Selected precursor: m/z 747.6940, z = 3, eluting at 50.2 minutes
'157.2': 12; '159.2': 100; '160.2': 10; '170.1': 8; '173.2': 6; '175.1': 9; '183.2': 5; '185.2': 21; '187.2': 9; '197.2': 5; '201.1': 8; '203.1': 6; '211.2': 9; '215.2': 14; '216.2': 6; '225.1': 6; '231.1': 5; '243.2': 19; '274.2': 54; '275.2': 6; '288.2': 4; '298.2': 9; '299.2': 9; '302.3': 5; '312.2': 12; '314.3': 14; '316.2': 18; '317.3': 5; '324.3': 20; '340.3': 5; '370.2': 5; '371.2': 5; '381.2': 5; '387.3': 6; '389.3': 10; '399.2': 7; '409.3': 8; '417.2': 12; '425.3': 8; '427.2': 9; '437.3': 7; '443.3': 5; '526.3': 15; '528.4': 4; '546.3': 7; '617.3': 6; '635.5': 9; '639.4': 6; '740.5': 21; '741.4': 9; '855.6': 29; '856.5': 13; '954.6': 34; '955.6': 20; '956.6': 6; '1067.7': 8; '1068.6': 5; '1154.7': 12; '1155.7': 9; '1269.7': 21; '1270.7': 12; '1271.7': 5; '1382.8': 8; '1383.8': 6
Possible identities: {"DDWEALEIDSIVDTIHDVR": "confident"}
Formula: C97H149N25O36; Backbone bonds with an ion: 16 of 18; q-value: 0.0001; Organism: Apis mellifera; Precursor neutral mass: 2240.060 Da
Fragment annotation:
'157.2': 12 y1-H2O; '159.2': 100 imm. W; '160.2': 10 ?; '170.1': 8 ?; '173.2': 6 ?; '175.1': 9 y1; '183.2': 5 ?; '185.2': 21 ?; '187.2': 9 ?; '197.2': 5 ?; '201.1': 8 ?; '203.1': 6 a2; '211.2': 9 ?; '215.2': 14 ?; '216.2': 6 ?; '225.1': 6 ?; '231.1': 5 b2; '243.2': 19 ?; '274.2': 54 y2; '275.2': 6 ?; '288.2': 4 ?; '298.2': 9 ?; '299.2': 9 ?; '302.3': 5 ?; '312.2': 12 ?; '314.3': 14 ?; '316.2': 18 ?; '317.3': 5 ?; '324.3': 20 ?; '340.3': 5 ?; '370.2': 5 ?; '371.2': 5 ?; '381.2': 5 ?; '387.3': 6 ?; '389.3': 10 y3; '399.2': 7 b3-H2O; '409.3': 8 ?; '417.2': 12 b3; '425.3': 8 ?; '427.2': 9 ?; '437.3': 7 ?; '443.3': 5 ?; '526.3': 15 y4; '528.4': 4 ?; '546.3': 7 b4; '617.3': 6 b5; '635.5': 9 y11++ or b11-H2O++; '639.4': 6 y5; '740.5': 21 y6; '741.4': 9 y6 isotope; '855.6': 29 y7; '856.5': 13 y7 isotope; '954.6': 34 y8; '955.6': 20 y8 isotope; '956.6': 6 ?; '1067.7': 8 y9; '1068.6': 5 y9 isotope; '1154.7': 12 y10; '1155.7': 9 y10 isotope; '1269.7': 21 y11; '1270.7': 12 y11 isotope; '1271.7': 5 ?; '1382.8': 8 y12; '1383.8': 6 y12 isotope

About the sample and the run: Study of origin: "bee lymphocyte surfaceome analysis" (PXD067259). Sample source (organism): Apis mellifera. The sample: material: hemocytes; extract: cell-surface tryptic shaving peptides. Proteolysis was carried out with trypsin. Mass spectrometer: Orbitrap Exploris 240. Fragmentation method: HCD. Fragment tolerance: 0.5 m/z.